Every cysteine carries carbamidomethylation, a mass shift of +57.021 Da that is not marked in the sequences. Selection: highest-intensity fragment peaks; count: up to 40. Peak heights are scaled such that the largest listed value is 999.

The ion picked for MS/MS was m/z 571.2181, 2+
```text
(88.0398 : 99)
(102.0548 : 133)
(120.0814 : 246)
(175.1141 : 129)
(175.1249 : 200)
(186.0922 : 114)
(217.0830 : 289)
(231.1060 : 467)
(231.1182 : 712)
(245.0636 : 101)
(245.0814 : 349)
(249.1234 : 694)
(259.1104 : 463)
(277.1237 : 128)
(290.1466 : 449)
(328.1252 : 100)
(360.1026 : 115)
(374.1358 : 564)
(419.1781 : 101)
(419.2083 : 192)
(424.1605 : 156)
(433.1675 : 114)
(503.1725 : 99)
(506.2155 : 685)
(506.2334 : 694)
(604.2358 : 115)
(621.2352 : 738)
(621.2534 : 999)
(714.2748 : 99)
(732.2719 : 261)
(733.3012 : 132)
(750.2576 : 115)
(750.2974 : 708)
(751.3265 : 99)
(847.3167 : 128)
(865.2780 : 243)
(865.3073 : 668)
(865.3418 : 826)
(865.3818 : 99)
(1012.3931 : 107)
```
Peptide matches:
- EFDEDSEDR (near certain, 99%)
Mods: none | Molecular formula: C45H64N12O23 | Theoretical neutral mass: 1140.4207 Da | Mass error: +0.8 ppm | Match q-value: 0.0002 | Protein match: Septin-9 (SEPTIN9, Q9UHD8) | Location: 477-485 | Precursor neutral mass: 1140.422 Da
Peak identities: 290.1466 [y2], 506.2155 [y4], 621.2534 [y5], 750.2974 [y6], 865.3073 [y7], 433.1675 [y7^2+], 1012.3931 [y8], 277.1237 [b2], 604.2358 [y5-17], 732.2719 [y6-18], 847.3167 [y7-18], 424.1605 [y7-18^2+], 259.1104 [b2-18], 374.1358 [b3-18], 503.1725 [b4-18], 102.0548 [a1], 249.1234 [a2], 217.0830 [SE internal], 88.0398 [imm. D], 120.0814 [imm. F]

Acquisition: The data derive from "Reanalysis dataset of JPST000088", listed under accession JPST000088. The sample was sourced from Homo sapiens. The protease used was trypsin. Data acquired on TripleTOF 5600.